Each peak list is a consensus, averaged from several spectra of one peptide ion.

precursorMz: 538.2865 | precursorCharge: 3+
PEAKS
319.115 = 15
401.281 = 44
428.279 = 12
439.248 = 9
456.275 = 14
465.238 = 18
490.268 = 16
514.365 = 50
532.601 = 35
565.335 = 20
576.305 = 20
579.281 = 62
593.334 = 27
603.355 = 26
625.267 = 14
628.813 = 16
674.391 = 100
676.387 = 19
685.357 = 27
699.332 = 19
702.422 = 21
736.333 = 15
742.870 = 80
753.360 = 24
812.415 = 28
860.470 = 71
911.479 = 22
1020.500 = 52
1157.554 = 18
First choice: KDLVHC[+57.0215]WC[+57.0215]ILLR (prob. 99%)
Chemical formula: C72H117N21O17S2
Matched peaks:
* 401.281 = y3
* 428.279 = a4
* 439.248 = b4-NH3
* 456.275 = b4
* 465.238 = internal-DLVH
* 514.365 = y4
* 532.601 = parent-NH3^3
* 565.335 = a5
* 576.305 = b5-NH3
* 579.281 = y8^2
* 593.334 = b5
* 628.813 = y9^2
* 674.391 = y5
* 685.357 = y10^2
* 736.333 = b6-NH3
* 742.870 = y11^2
* 753.360 = b6
* 860.470 = y6
* 1020.500 = y7
* 1157.554 = y8

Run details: Sample source (organism): Zea mays. The peptide ions were fragmented by CID.